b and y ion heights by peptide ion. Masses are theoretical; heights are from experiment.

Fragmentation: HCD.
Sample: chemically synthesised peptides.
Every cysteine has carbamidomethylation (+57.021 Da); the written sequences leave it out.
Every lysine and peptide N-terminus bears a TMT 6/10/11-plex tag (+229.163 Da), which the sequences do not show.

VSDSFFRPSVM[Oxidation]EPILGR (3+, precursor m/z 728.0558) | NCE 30
175.119, 30% = y1
329.239, 30% = b1
531.298, 100% = b3
534.787, 70% = b7^2+
555.361, 80% = y5
557.800, 10% = y10^2+
618.330, 20% = b4
676.364, 10% = b10^2+
684.404, 10% = y6
765.398, 50% = b5
782.919, 40% = y13^2+
814.403, 40% = b12^2+
826.435, 50% = y14^2+
831.439, 20% = y7
912.466, 20% = b6
919.471, 20% = b14^2+
927.464, 10% = y16^2+
1004.524, 10% = b16^2+
1114.593, 30% = y10

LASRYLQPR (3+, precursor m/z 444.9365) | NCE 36
136.589, 2% = y2^2+
175.119, 78% = y1
257.161, 4% = y4^2+
272.172, 88% = y2
329.216, 82% = b4^2+
338.692, 1% = y5^2+
343.254, 51% = b1
400.230, 61% = y3
410.748, 45% = b5^2+
414.291, 67% = b2
416.743, 7% = y6^2+
460.259, 8% = y7^2+
467.290, 64% = b6^2+
495.778, 42% = y8^2+
501.323, 36% = b3
513.314, 94% = y4
531.319, 100% = b7^2+
579.845, 37% = b8^2+
657.424, 1% = b4
676.378, 100% = y5
820.488, 1% = b5
832.479, 4% = y6
933.572, 6% = b6
1061.630, 2% = b7

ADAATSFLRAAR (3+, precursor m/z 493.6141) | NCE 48
175.119, 49% = y1
246.156, 7% = y2
293.693, 1% = y5^2+
301.207, 13% = b1
317.193, 25% = y3
367.227, 3% = y6^2+
410.743, 4% = y7^2+
416.234, 100% = b2
461.267, 2% = y8^2+
473.294, 1% = y4
487.271, 74% = b3
496.785, 2% = y9^2+
532.304, 9% = y10^2+
558.308, 35% = b4
581.825, 2% = b9^2+
589.817, 1% = y11^2+
659.356, 9% = b5
746.388, 6% = b6
820.479, 1% = y7
921.526, 1% = y8

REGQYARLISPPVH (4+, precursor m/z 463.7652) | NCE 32
156.077, 100% = y1
193.639, 1% = b1^2+
225.129, 1% = y4^2+
255.145, 2% = y2
258.161, 1% = b2^2+
352.198, 2% = y3
364.203, 8% = b7^3+
401.898, 2% = b8^3+
432.232, 1% = b5^2+
439.593, 5% = b9^3+
449.251, 6% = y4
467.751, 1% = b6^2+
468.603, 51% = b10^3+
500.954, 48% = b11^3+
533.305, 50% = b12^3+
536.283, 3% = y5
566.328, 39% = b13^3+
572.335, 4% = b3
576.830, 2% = y10^2+
702.401, 10% = b10^2+